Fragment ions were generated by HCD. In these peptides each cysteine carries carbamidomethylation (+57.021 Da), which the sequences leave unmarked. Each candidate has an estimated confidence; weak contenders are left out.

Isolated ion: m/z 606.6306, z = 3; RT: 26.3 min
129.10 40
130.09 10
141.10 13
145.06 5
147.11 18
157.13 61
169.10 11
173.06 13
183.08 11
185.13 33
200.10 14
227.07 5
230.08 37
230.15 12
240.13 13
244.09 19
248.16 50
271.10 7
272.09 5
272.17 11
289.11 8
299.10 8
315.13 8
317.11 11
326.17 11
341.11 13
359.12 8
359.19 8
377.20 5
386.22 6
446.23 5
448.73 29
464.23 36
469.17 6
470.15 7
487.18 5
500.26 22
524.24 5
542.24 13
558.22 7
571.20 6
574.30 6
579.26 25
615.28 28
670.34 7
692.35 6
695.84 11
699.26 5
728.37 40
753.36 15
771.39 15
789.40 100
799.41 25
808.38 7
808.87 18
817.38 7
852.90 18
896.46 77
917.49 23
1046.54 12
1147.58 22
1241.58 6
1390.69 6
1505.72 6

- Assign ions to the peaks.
  147.11 y1 +K, 248.16 y2 +T, 377.20 y3 +E, 464.23 y4 +S, 579.26 y5 +D, 692.35 y6 +I, 789.40 y7 +P, 917.49 y8 +K, 1046.54 y9 +E, 1147.58 y10 +T, 574.30 y10++, 1390.69 y12 +NE, 695.84 y12++, 753.36 y13++ +D, 817.38 y14++ +Q, 852.90 y15++ +A, 185.13 b2 +IA, 129.10 y1-H2O, 130.09 y1-NH3, 230.15 y2-H2O, 359.19 y3-H2O, 446.23 y4-H2O, 771.39 y7-H2O, 808.38 y14-H2O++, 808.87 y14-NH3++, 157.13 a2, 200.10 internal AQ, 230.08 internal DN, 244.09 internal QD, 315.13 internal AQD, 326.17 internal PID, 341.11 internal DNE-H2O, 359.12 internal DNE, 487.18 internal QDNE, 542.24 internal PIDSE

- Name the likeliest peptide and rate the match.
  IAQDNETEKPIDSETK, almost certain, 99%

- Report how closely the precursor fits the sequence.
  theoretical_mz=606.6303; error=+0.5 ppm.

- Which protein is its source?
  Excitatory amino acid transporter 1 (SLC1A3, P43003), residues 526 to 541.

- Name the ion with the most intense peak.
  The peak at m/z 789.40 is y7: the last 7 residues (PIDSETK), charge 1+.